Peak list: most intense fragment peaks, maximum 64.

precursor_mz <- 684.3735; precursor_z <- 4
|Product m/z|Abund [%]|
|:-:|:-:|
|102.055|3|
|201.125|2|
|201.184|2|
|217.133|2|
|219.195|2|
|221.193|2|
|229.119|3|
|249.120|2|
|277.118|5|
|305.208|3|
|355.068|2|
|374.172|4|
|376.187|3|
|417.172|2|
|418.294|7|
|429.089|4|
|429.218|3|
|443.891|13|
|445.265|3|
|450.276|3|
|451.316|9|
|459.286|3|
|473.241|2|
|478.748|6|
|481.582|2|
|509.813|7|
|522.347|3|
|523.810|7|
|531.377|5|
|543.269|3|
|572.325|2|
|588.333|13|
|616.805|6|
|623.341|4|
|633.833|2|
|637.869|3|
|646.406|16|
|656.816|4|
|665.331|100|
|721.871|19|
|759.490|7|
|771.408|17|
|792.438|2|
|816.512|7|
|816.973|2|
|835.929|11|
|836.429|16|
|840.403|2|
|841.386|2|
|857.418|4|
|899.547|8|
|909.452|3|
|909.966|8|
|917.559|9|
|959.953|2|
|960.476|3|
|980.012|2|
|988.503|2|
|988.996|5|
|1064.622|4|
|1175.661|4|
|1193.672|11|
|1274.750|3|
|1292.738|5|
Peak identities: 445.265 y3; 857.418 y7; 429.218 y7^2; 478.748 y8^2; 543.269 y9^2; 616.805 y10^2; 665.331 y11^2; 443.891 y11^3; 721.871 y12^2; 481.582 y12^3; 771.408 y13^2; 835.929 y14^2; 909.452 y15^2; 988.503 y17^2; 418.294 b1; 531.377 b2; 646.406 b3; 759.490 b4; 816.512 b5; 917.559 b6; 1064.622 b7; 1193.672 b8; 1292.738 b9; 840.403 y7-NH3; 656.816 y11-NH3^2; 899.547 b6-H2O; 1175.661 b8-H2O; 201.125 int ID-CO; 229.119 int ID; 277.118 int FE; 374.172 int PFE; 376.187 int FEV; 473.241 int PFEV; 102.055 Imm-E; 836.429 y14^2 13C
Top hit: (+304.21)-LIDLGTFEVIPFEVPAEDRNR [99%]
PTMs: an iTRAQ 8-plex tag on the N-terminus | Formula: C117[13C]7H196N31[15N]O37 | Mass error: +0.2 ppm | Matched intensity: 74% | Protein match: GLNA, glutamine synthase (GLNA, B7G6Q6) | Position in protein: 450-470

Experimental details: Sample source (organism): Phaeodactylum tricornutum. Experimental condition: material: cells. Proteins were subjected to digestion with trypsin. The instrument in this experiment was LTQ Orbitrap Velos.